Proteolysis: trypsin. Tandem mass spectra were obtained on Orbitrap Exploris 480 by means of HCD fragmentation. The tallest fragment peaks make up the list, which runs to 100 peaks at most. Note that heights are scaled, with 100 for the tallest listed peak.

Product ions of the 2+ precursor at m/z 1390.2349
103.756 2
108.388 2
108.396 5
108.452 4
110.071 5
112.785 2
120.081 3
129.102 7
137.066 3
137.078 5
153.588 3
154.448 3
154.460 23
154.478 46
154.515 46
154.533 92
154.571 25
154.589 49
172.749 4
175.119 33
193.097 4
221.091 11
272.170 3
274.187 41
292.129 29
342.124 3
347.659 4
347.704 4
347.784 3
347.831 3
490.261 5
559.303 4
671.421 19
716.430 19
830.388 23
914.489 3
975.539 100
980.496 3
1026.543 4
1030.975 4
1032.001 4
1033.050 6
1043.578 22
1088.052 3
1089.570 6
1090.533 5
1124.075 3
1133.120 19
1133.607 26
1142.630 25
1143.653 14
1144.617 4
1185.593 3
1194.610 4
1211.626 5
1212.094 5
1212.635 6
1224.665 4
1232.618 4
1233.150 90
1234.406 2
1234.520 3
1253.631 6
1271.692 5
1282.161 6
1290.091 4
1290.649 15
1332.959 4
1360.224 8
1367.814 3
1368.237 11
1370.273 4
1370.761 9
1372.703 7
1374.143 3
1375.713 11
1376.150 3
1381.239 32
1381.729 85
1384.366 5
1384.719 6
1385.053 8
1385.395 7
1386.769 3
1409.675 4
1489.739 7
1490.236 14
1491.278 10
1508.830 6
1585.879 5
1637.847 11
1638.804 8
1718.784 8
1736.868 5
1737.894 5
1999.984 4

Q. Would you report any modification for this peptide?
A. Negative.

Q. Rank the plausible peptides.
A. AKDAELSDFIYRVEVPTELISEVR [99%]

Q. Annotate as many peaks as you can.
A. Imm-F at 120.081, y1+ at 175.119, y2+ at 274.187, y4+ at 490.261, y6+ at 716.430, b8+ at 830.388, y16++ at 975.539, y9-NH3+ at 1026.543, y17++ at 1033.050, y9+ at 1043.578, b10+ at 1090.533, y19++ at 1133.120, y10+ at 1142.630, y21++ at 1233.150, b22++ at 1253.631, y11+ at 1271.692, y22-NH3++ at 1282.161, y22++ at 1290.649, y12+ at 1370.761, precursor-H2O++ at 1381.239, precursor-NH3++ at 1381.729, y13-H2O+ at 1508.830, b14+ at 1637.847, b15+ at 1736.868

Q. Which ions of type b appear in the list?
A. b8, b10, b14, b15 and b22.